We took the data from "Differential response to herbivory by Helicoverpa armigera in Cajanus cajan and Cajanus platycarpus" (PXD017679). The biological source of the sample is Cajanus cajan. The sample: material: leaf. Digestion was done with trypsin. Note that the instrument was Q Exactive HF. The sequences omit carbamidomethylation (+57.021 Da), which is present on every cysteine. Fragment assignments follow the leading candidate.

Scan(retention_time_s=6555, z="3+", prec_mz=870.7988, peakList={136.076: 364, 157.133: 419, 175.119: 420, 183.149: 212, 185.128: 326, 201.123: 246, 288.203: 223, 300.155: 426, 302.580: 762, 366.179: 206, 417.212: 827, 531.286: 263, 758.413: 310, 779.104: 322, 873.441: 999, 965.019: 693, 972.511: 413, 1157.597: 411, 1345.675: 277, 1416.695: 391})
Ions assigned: 175.119 y1 +R, 531.286 y4 +QLD, 758.413 y6 +QV, 873.441 y7 +D, 972.511 y8 +V, 1157.597 y10 +GQ, 1345.675 y12 +TS, 1416.695 y13 +A, 185.128 b2 +AI, 300.155 b3 +D, 157.133 a2
Proposed peptide: AIDIAANEILAVATSGQVDQVQLDR - very likely
Modifications: none; Formula: C111H188N32O40; Calculated monoisotopic mass: 2609.3661 Da; Explained intensity: 55%; Backbone bonds with an ion: 10 of 24; Source protein: Complex III subunit II (KK1_023842, A0A151TKF1); Position in protein: 424-448; Taxon: Cajanus cajan; Stretches of unproven order: A1-I2, I4-V12, T14-S15, G16-Q17, Q20-V21, Q22-D24